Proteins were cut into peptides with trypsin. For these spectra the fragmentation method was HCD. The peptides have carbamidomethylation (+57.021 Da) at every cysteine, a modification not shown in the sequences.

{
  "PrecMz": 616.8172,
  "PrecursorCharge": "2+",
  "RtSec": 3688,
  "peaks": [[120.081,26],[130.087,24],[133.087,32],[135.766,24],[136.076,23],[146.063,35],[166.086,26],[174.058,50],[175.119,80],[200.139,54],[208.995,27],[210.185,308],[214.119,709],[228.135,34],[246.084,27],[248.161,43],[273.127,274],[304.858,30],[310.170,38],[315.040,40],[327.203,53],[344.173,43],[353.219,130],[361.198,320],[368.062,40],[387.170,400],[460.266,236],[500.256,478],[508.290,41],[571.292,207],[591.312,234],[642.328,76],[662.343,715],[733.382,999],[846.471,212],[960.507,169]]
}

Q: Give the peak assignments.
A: 175.119 [y1], 361.198 [y2], 460.266 [y3], 591.312 [y4], 662.343 [y5], 733.382 [y6], 846.471 [y7], 960.507 [y8], 174.058 [b1], 273.127 [b2], 387.170 [b3], 500.256 [b4], 571.292 [b5], 642.328 [b6], 344.173 [y2-NH3], 146.063 [a1], 200.139 [int. NL-CO], 214.119 [int. VN], 228.135 [int. NL], 327.203 [int. VNL]

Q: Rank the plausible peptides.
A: [Acetyl]-MVNLAAMVWR
Posterior probability: 99%

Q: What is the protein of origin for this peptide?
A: SREBP regulating gene protein (SPRING1, Q9H741), residues 1 to 10.

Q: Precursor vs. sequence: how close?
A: With a calculated m/z of 616.8176, the error comes to -0.6 ppm.

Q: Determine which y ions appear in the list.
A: y1, y2, y3, y4, y5, y6, y7 and y8.

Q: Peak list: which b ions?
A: b1, b2, b3, b4, b5 and b6.